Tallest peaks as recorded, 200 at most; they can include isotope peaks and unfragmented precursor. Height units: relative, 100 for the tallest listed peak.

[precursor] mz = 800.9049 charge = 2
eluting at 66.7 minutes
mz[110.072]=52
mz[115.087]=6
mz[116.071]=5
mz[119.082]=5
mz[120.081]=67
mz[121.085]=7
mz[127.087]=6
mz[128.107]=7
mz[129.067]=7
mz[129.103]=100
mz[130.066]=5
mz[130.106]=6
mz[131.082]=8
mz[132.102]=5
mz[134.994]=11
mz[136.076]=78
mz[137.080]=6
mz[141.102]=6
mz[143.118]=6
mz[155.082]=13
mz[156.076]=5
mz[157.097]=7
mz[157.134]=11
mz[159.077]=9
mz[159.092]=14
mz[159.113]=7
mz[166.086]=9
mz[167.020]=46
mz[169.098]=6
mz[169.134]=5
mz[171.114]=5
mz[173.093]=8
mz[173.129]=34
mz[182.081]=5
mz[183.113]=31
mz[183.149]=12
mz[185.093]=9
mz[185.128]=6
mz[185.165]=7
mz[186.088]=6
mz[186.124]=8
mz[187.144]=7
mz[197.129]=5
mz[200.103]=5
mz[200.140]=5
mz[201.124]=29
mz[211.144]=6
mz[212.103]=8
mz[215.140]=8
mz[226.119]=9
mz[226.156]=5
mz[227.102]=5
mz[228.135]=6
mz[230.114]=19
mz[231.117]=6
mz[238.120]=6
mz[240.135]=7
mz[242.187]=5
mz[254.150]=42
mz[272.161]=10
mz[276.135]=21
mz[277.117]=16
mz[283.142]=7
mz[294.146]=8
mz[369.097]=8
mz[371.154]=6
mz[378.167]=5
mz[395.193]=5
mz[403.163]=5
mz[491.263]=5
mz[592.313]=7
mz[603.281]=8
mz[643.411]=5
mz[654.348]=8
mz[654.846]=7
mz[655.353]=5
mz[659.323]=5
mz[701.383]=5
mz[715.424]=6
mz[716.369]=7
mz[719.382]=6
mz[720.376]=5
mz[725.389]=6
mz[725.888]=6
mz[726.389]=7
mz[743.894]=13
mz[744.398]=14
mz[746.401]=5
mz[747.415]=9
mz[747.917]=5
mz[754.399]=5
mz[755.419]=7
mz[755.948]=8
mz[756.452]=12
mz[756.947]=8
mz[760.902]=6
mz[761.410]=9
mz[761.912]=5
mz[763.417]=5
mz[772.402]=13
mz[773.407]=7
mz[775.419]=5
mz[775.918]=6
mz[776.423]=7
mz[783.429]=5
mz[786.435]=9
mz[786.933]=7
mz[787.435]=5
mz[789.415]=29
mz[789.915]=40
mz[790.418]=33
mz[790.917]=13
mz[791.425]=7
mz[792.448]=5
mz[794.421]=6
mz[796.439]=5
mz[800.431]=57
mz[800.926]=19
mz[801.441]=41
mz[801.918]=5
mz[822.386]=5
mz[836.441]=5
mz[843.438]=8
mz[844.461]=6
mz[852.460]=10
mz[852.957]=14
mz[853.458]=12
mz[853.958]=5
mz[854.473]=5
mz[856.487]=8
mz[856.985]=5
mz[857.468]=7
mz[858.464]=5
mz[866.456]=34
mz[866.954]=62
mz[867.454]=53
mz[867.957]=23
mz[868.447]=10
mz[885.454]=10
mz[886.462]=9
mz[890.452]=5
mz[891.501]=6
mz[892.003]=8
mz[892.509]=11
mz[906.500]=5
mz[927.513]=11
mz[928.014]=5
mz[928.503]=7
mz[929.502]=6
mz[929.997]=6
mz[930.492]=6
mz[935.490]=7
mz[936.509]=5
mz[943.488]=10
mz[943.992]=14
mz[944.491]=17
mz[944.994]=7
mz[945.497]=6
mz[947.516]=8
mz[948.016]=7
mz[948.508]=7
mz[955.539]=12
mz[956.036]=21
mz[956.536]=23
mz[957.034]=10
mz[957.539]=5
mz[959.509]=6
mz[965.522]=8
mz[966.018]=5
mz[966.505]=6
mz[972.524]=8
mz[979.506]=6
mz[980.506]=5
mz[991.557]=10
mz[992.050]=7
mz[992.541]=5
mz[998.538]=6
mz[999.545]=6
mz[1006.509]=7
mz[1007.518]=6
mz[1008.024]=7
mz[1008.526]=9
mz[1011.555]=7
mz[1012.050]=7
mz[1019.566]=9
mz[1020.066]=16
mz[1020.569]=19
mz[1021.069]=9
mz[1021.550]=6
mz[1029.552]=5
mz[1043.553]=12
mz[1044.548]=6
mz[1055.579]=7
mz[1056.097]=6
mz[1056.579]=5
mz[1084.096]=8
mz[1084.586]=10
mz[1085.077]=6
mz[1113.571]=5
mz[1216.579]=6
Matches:
- VTALCDIKQAYTQF (confident, 99%)
Modifications: none
Molecular formula: C72H113N17O22S
Matched intensity: 21%
Protein match: Proteasome subunit alpha type-4 (PSMA4, P25789)
Taxon: Homo sapiens
Precursor neutral mass: 1599.795 Da
Residues the ladder does not order: V1-T2
Explained peaks:
- Imm-F, 120.081
- Imm-F isotope, 121.085
- Imm-Y, 136.076
- Imm-Y isotope, 137.080
- y1, 166.086
- a2, 173.129
- b2-H2O, 183.113
- b2, 201.124
- b3-H2O, 254.150
- b3, 272.161
- y2-H2O, 276.135
- y2-NH3, 277.117
- y2, 294.146
- y3-NH3, 378.167
- y3, 395.193
- y8-NH3²⁺, 491.263
- b6, 603.281
- b12²⁺, 654.348
- b12²⁺ isotope, 654.846
- b12²⁺ 2nd isotope, 655.353
- b7, 716.369
- b8, 844.461
- y7, 885.454
- y7 isotope, 886.462
- b9, 972.524
- y8, 998.538
- y8 isotope, 999.545
- b10, 1043.553
- b10 isotope, 1044.548
- y9, 1113.571
- y10, 1216.579

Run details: Species listed for the study: Escherichia coli and Homo sapiens. Recorded for this sample: strain: A549; material: cells. The peptides under study were measured in the absence of a protease digestion step. Mass spectrometer Orbitrap Exploris 480, fragmentation HCD.